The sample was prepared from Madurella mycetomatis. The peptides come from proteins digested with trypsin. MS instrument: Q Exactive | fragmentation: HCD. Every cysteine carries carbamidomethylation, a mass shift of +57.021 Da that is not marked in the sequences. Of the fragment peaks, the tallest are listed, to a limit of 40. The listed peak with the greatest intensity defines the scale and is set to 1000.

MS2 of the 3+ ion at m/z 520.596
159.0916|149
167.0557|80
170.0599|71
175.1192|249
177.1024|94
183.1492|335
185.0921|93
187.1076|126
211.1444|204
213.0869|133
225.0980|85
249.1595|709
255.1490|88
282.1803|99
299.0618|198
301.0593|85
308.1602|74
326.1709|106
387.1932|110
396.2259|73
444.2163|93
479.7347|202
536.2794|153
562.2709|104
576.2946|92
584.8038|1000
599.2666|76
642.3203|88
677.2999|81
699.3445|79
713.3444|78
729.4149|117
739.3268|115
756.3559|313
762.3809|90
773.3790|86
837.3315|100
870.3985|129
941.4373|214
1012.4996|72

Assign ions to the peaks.
175.1192: y1+
773.3790: y6+
387.1932: y6++
444.2163: y7++
479.7347: y8++
536.2794: y9++
584.8038: y10++
642.3203: y11++
756.3559: y6-NH3+
870.3985: y7-NH3+
941.4373: y8-NH3+
576.2946: y10-NH3++
249.1595: a2+
183.1492: internal-PL-CO
185.0921: internal-DP-CO
211.1444: internal-PL
213.0869: internal-DP
282.1803: internal-PLA
326.1709: internal-IDP
396.2259: internal-PLAN

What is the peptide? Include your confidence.
YIDPLANPANCRR
Posterior probability: 99%

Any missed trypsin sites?
The sequence shows 1: after R12.

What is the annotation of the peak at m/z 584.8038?
The ion observed at m/z 584.8038 is y10++. It represents the last 10 residues (PLANPANCRR), charge 2+.

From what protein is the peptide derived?
1,3-beta-glucanosyltransferase (MMYC01_206132, A0A175W1J3), residues 63 to 75.

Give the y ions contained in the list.
y1, y6, y7, y8, y9, y10 and y11.